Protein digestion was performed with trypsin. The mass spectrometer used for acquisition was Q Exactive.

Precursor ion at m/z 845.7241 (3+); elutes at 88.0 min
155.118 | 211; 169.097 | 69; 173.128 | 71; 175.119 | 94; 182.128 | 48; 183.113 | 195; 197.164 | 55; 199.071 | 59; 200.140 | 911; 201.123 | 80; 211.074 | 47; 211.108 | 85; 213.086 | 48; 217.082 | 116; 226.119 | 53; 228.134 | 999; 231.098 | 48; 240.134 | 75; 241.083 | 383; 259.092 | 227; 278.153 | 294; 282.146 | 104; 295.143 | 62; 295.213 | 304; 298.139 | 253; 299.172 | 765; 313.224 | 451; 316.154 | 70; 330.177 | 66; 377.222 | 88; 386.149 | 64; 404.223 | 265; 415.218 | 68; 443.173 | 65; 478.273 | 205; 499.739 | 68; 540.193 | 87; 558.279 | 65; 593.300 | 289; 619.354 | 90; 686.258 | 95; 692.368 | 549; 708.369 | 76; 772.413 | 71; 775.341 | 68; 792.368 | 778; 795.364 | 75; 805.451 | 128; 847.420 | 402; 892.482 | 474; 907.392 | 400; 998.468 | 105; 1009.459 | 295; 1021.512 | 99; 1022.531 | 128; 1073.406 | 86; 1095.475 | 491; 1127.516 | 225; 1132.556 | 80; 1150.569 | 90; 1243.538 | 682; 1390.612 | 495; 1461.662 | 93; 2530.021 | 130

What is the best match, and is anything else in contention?
KAIPAGC(cam)GNEEEEEESIVDTVMK (firm, 99%)

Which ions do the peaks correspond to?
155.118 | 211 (?); 169.097 | 69 (?); 173.128 | 71 (?); 175.119 | 94 (?); 182.128 | 48 (b2-H2O); 183.113 | 195 (b2-NH3); 197.164 | 55 (?); 199.071 | 59 (?); 200.140 | 911 (b2); 201.123 | 80 (?); 211.074 | 47 (?); 211.108 | 85 (?); 213.086 | 48 (?); 217.082 | 116 (?); 226.119 | 53 (PAG internal); 228.134 | 999 (?); 231.098 | 48 (?); 240.134 | 75 (?); 241.083 | 383 (?); 259.092 | 227 (?); 278.153 | 294 (y2); 282.146 | 104 (?); 295.143 | 62 (?); 295.213 | 304 (b3-H2O); 298.139 | 253 (?); 299.172 | 765 (?); 313.224 | 451 (b3); 316.154 | 70 (?); 330.177 | 66 (?); 377.222 | 88 (y3); 386.149 | 64 (PAGC(cam) internal); 404.223 | 265 (?); 415.218 | 68 (SIVD internal); 443.173 | 65 (PAGC(cam)G internal); 478.273 | 205 (y4); 499.739 | 68 (b10++); 540.193 | 87 (?); 558.279 | 65 (?); 593.300 | 289 (y5); 619.354 | 90 (?); 686.258 | 95 (?); 692.368 | 549 (y6); 708.369 | 76 (?); 772.413 | 71 (?); 775.341 | 68 (?); 792.368 | 778 (?); 795.364 | 75 (?); 805.451 | 128 (y7); 847.420 | 402 (?); 892.482 | 474 (y8); 907.392 | 400 (?); 998.468 | 105 (b10); 1009.459 | 295 (?); 1021.512 | 99 (y9); 1022.531 | 128 (?); 1073.406 | 86 (?); 1095.475 | 491 (?); 1127.516 | 225 (b11); 1132.556 | 80 (y10-H2O); 1150.569 | 90 (y10); 1243.538 | 682 (?); 1390.612 | 495 (?); 1461.662 | 93 (?); 2530.021 | 130 (?)

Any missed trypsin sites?
n = 1; after K1.

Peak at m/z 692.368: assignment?
Assignment for m/z 692.368: y6, i.e. the last 6 residues (VDTVMK), charge 1+.

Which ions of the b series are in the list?
b2, b3, b10 and b11.